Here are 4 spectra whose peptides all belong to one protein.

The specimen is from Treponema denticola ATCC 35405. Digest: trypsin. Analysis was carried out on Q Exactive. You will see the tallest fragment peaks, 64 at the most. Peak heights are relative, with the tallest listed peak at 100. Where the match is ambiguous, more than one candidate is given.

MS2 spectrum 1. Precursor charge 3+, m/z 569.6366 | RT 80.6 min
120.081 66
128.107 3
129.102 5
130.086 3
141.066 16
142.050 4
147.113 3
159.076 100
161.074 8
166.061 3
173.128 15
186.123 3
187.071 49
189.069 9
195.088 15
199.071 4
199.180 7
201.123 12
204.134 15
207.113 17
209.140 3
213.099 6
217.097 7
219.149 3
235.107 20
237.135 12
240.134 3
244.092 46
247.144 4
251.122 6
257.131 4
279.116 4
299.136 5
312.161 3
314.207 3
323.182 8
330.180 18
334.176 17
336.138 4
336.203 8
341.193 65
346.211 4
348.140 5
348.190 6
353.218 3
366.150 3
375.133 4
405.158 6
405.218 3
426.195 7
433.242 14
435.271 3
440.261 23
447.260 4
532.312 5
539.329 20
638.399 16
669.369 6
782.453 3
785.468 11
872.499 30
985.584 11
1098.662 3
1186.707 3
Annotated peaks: 120.081 = Imm-F, 129.102 = y1-H2O, 130.086 = y1-NH3, 147.113 = y1, 159.076 = a2, 161.074 = int GM-CO, 173.128 = int SL-CO, 186.123 = y2-H2O, 187.071 = b2, 189.069 = int GM, 195.088 = int HG, 201.123 = int SL, 204.134 = y2, 207.113 = int FS-CO, 209.140 = int VH-CO, 217.097 = int FS-H2O, 219.149 = int FV-CO, 235.107 = int FS, 237.135 = int VH, 244.092 = b3, 247.144 = int FV, 251.122 = int MF-CO, 279.116 = int MF, 314.207 = int SLI, 323.182 = y3-H2O, 330.180 = int FSL-H2O, 334.176 = int SFV, 336.138 = int GMF, 336.203 = int VVH, 341.193 = y3, 346.211 = int FVV, 348.140 = int MFS-H2O, 348.190 = int FSL, 366.150 = int MFS, 375.133 = b4, 433.242 = int SFVV, 435.271 = int VVVH, 440.261 = y4, 447.260 = int ISFV, 539.329 = y5, 638.399 = y6, 785.468 = y7, 872.499 = y8, 985.584 = y9, 1098.662 = y10
Ranking:
* DAGMFSLISFVVVHGK (prob. 0.99)

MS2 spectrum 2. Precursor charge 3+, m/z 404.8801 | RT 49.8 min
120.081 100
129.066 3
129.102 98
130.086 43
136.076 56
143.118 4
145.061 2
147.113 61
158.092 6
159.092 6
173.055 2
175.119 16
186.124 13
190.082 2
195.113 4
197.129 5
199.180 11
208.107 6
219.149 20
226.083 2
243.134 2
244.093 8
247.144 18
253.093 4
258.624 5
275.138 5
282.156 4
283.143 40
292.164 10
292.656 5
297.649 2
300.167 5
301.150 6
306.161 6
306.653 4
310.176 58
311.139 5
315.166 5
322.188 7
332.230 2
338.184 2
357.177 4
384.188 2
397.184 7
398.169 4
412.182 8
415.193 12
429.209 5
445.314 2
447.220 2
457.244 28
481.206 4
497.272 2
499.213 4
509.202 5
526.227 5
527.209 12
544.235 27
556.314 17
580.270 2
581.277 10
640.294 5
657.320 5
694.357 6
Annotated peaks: 120.081 = Imm-F, 129.102 = y1-H2O, 130.086 = y1-NH3, 136.076 = Imm-Y, 145.061 = a2, 147.113 = y1, 173.055 = b2, 186.124 = int GK, 219.149 = int VF-CO, 226.083 = int NE-H2O, 243.134 = int EL, 244.093 = int NE, 247.144 = int VF, 283.143 = b3-H2O, 292.164 = y2-H2O, 300.167 = int GKN, 301.150 = b3, 310.176 = y2, 311.139 = int FY, 357.177 = int NEL, 397.184 = b4-H2O, 398.169 = b4-NH3, 415.193 = b4, 429.209 = int GKNE, 457.244 = y3, 526.227 = b5-H2O, 527.209 = b5-NH3, 544.235 = b5, 556.314 = y4, 640.294 = b6-NH3, 657.320 = b6
Ranking:
* DGKNELVFYK (prob. 0.99)

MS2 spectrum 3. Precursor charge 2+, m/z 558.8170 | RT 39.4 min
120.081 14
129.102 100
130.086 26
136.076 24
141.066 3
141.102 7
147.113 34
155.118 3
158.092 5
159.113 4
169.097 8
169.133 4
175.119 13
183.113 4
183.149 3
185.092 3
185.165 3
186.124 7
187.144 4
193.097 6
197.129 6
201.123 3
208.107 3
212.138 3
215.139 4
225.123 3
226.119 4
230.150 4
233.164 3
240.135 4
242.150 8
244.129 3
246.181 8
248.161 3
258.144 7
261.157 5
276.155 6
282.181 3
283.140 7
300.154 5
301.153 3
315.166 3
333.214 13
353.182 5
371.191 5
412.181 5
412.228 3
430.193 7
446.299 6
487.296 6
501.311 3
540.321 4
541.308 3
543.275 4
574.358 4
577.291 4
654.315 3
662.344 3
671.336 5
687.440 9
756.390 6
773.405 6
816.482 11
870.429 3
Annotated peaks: 129.102 = y1-H2O, 130.086 = y1-NH3, 147.113 = y1, 246.181 = y2, 283.140 = b3-H2O, 301.153 = b3, 315.166 = int GKE, 333.214 = y3, 353.182 = int EIQ-H2O, 371.191 = int EIQ, 412.181 = b4-H2O, 430.193 = b4, 446.299 = y4, 543.275 = b5, 574.358 = y5, 654.315 = b6-NH3, 671.336 = b6, 687.440 = y6, 816.482 = y7
Ranking:
* DGKEIQISVK (prob. 0.99)

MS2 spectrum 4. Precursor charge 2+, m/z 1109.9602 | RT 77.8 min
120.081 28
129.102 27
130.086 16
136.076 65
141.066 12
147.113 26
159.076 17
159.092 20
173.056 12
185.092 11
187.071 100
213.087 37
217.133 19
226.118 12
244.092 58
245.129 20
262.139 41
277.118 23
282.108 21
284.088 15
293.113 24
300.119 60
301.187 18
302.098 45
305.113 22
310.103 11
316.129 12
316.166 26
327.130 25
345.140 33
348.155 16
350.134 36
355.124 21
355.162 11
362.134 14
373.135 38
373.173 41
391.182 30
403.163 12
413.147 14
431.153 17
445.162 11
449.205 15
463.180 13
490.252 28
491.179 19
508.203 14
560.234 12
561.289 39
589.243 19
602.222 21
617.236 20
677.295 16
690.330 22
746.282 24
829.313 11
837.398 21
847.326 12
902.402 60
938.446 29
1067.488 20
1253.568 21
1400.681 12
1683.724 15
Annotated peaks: 120.081 = Imm-F, 129.102 = y1-H2O, 130.086 = y1-NH3, 136.076 = Imm-Y, 147.113 = y1, 159.076 = a2, 159.092 = Imm-W, 173.056 = int DG, 185.092 = int PD-CO, 187.071 = b2, 213.087 = int PD, 244.092 = b3, 262.139 = y2, 277.118 = int FE, 282.108 = int PDS-H2O, 284.088 = int DGE-H2O, 293.113 = int EY, 300.119 = int PDS, 302.098 = int DGE, 316.129 = int WE, 345.140 = a4, 348.155 = int FEA, 350.134 = int GEY, 355.124 = b4-H2O, 373.135 = b4, 373.173 = y3-H2O, 391.182 = y3, 449.205 = int TFEA, 463.180 = int YPDS, 490.252 = y4, 561.289 = y5, 617.236 = int PDSMW, 690.330 = y6, 746.282 = int PDSMWE, 837.398 = y7, 938.446 = y8, 1067.488 = y9, 1253.568 = y10, 1683.724 = y14
Ranking:
* ADGEYPDSMWETFEAVEDK (prob. 0.99)

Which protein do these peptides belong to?
Outer membrane hemin-binding protein A (TDE_2056, Q73L10).

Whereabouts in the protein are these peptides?
DGKEIQISVK (110-119), ADGEYPDSMWETFEAVEDK (127-145), DGKNELVFYK (293-302), DAGMFSLISFVVVHGK (332-347).

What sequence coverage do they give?
55 of its 403 residues (14%).